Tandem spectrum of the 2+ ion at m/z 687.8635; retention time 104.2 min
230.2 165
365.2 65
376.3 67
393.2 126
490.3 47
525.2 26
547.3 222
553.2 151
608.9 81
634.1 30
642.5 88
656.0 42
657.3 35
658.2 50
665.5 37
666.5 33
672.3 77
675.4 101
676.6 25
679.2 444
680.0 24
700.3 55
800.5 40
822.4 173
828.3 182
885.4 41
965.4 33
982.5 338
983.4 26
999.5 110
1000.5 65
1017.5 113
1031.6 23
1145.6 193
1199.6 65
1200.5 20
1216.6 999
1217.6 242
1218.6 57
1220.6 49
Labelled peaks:
| m/z | ion |
|---|---|
| 376.3 | y1 |
| 490.3 | y2 |
| 547.3 | y3 |
| 675.4 | y4 |
| 822.4 | y5 |
| 982.5 | y6 |
| 393.2 | b1 |
| 553.2 | b2 |
| 700.3 | b3 |
| 828.3 | b4 |
| 885.4 | b5 |
| 999.5 | b6 |
| 657.3 | y4-H2O |
| 965.4 | y6-NH3 |
| 365.2 | a1 |
| 525.2 | a2 |
| 672.3 | a3 |
| 679.2 | p-H2O++ |
| 983.4 | y6 isotope |
| 1000.5 | b6 isotope |
Best match: [+229.1629]-YC[+57.0215]FQGNK[+229.1629] [99%]
Modifications: a TMT 6/10/11-plex tag on the N-terminus, carbamidomethylation on C2 and a TMT 6/10/11-plex tag on K7 | Elemental formula: C56[13C]8H97N13[15N]2O16S | Theoretical neutral mass: 1373.7168 Da | Matched intensity: 50% | Bond coverage: 6 of 6 | Protein match: Hemopexin (Hpx, P20059) | Position in protein: 198-204 | Species: Rattus norvegicus | Termini: one end was not made by the enzyme

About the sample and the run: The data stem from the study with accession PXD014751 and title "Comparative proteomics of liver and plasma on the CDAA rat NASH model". The biological source of the sample is Rattus norvegicus. Recorded for this sample: strain: Han Wistar (RjHan:WI); time: 12 weeks on diet; diet: CDAA and CSAA animals mixed in one TMT plex. The proteins underwent trypsin digestion. The spectra come from Orbitrap Fusion Lumos, and fragmentation was by CID. Fragment masses are of low resolution, good to about 0.5 m/z.